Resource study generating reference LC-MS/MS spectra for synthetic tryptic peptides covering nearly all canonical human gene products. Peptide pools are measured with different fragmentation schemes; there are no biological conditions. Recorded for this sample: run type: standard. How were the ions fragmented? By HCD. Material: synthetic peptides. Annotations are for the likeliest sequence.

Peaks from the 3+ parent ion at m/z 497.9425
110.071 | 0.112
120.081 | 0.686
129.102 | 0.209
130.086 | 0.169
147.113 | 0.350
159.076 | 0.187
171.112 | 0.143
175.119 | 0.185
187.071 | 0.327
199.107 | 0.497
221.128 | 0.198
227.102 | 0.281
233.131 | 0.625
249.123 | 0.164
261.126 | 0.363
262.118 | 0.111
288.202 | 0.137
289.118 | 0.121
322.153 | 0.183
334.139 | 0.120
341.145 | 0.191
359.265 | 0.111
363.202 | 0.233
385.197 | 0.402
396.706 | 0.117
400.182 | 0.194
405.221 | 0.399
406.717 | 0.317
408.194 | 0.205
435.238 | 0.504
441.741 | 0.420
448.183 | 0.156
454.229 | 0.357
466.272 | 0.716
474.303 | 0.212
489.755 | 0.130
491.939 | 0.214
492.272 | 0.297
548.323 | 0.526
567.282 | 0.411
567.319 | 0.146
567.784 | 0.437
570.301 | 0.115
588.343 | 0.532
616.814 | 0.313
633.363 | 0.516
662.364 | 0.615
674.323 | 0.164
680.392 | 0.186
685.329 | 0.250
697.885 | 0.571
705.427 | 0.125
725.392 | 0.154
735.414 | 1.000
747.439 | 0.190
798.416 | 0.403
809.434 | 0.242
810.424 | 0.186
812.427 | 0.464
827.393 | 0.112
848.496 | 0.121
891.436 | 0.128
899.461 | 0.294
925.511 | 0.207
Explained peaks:
  110.071 imm. H
  129.102 y1-H2O
  130.086 y1-NH3
  147.113 y1
  199.107 a2
  227.102 b2
  341.145 b3
  359.265 y3
  363.202 y6++
  406.717 y7++
  454.229 b4
  491.939 precursor-H2O+++
  492.272 precursor-NH3+++
  567.282 b10++
  567.319 b5
  567.784 b10++ iso1
  616.814 b11++
  633.363 y11++
  680.392 b6
  697.885 y12++
  725.392 y6
  812.427 y7
  925.511 y8
Leading candidate: PENLLISHNDVLK
Conf.: 99%
PTMs: none
Chemical formula: C66H110N18O21
Calculated monoisotopic mass: 1490.8093 Da
Error: -2.4 ppm
Share of listed intensity explained: 36%
Residues the ladder does not order: H8-D10